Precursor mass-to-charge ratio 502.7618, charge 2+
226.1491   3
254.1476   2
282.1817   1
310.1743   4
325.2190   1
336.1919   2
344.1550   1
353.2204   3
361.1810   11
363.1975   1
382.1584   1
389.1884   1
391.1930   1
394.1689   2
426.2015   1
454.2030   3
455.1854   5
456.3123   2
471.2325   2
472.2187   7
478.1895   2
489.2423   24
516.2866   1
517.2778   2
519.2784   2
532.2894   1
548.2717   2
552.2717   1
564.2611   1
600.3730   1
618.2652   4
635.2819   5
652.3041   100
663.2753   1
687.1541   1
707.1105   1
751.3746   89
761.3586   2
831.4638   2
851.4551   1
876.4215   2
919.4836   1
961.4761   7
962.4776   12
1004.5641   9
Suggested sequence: AT[Dehydrated]VVYQGER, probability 85%
Modified residues: dehydration on T2
Theoretical neutral mass: 1003.5087 Da
From protein: Beta-2-glycoprotein 1 (APOH, P02749)
Protein positions: 271-279
Taxon: Homo sapiens
Observed mass: 1003.509 Da
Order not fixed by the main ion series: A1-V3, G7-R9
Explained peaks: 254.1476 -> b3, 282.1817 -> T[Dehydrated]VV internal, 344.1550 -> y3-NH3, 353.2204 -> b4, 361.1810 -> y3, 471.2325 -> y4-H2O, 472.2187 -> y4-NH3, 489.2423 -> y4, 516.2866 -> b5, 635.2819 -> y5-NH3, 652.3041 -> y5, 751.3746 -> y6

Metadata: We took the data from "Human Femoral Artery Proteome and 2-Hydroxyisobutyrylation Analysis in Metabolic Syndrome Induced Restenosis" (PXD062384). Sample source (organism): Homo sapiens. The proteins were cleaved with trypsin. Spectra from timsTOF Pro. Fragments with a clear isotope pattern were recalculated as singly charged ions.